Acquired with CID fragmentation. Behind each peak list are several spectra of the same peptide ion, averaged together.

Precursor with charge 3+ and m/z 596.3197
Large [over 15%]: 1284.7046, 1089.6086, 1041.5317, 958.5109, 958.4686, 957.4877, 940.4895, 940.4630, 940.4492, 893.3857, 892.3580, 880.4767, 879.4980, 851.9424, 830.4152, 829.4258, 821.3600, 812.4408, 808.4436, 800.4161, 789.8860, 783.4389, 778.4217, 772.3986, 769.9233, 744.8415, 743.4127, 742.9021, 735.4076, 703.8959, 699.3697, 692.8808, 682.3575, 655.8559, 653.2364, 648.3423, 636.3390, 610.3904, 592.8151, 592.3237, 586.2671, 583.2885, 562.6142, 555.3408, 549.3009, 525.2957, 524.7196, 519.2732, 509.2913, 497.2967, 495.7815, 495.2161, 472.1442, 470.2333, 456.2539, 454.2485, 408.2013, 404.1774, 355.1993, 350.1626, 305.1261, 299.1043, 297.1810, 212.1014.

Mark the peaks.
  454.25 y4
  583.29 y5
  682.36 y6
  829.43 y7
  957.49 y8
  592.32 y10^2+
  742.90 y13^2+
  778.42 y14^2+
  404.18 b5
  958.51 b10
  940.46 y8-NH3
  470.23 y8-H2O^2+
  769.92 y14-NH3^2+
  586.27 b7-H2O
  699.37 b8-H2O
  812.44 b9-H2O
  940.49 b10-H2O
  592.82 y10^2+ isotope
  743.41 y13^2+ isotope

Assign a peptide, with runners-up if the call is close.
SSGATISLIQFVEAAHR
Assignment confidence: very strong, 99%

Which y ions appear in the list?
y4, y5, y6, y7, y8, y10, y13 and y14.

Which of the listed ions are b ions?
b5 and b10.

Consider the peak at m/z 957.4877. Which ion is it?
m/z 957.4877 is identified as y8, representing the last 8 residues (QFVEAAHR), charge 1+.